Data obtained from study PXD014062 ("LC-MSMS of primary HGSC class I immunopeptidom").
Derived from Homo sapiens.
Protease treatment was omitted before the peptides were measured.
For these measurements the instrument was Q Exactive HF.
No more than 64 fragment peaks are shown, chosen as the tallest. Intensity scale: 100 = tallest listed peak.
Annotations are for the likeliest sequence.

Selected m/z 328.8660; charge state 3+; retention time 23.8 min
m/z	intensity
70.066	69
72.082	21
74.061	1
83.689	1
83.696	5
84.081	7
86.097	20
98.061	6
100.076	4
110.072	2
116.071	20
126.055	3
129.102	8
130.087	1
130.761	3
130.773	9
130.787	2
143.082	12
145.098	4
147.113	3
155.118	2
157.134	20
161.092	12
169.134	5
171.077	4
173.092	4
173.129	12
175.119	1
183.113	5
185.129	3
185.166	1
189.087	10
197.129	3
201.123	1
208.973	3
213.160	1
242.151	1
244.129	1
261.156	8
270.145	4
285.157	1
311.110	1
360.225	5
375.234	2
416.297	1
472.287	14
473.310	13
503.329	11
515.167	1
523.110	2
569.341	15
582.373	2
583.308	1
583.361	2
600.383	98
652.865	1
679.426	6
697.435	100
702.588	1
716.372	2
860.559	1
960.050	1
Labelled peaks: y1 = 147.113 | y1(2+) = 74.061 | y3 = 416.297 | y4 = 503.329 | y5 = 600.383 | y6 = 697.435 | b2 = 189.087 | y1-H2O = 129.102 | y1-NH3 = 130.087 | y5-H2O = 582.373 | y5-NH3 = 583.361 | y6-H2O = 679.426 | b2-H2O = 171.077 | b3-H2O = 270.145 | a2 = 161.092 | VP-CO internal = 169.134 | TV-CO internal = 173.129 | TV-H2O internal = 183.113 | VP internal = 197.129 | TV internal = 201.123 | immonium P = 70.066 | immonium V = 72.082 | immonium K-NH3 = 84.081 | immonium L/I = 86.097
ID: STVPPSLRK [99%]
Calculated mass: 983.5764 Da | Precursor error: -0.2 ppm | Share of listed intensity explained: 70% | Bond coverage: 6 of 8 | Protein match: Cyclic AMP-dependent transcription factor ATF-6 beta (ATF6B, Q99941) | Protein positions: 660-668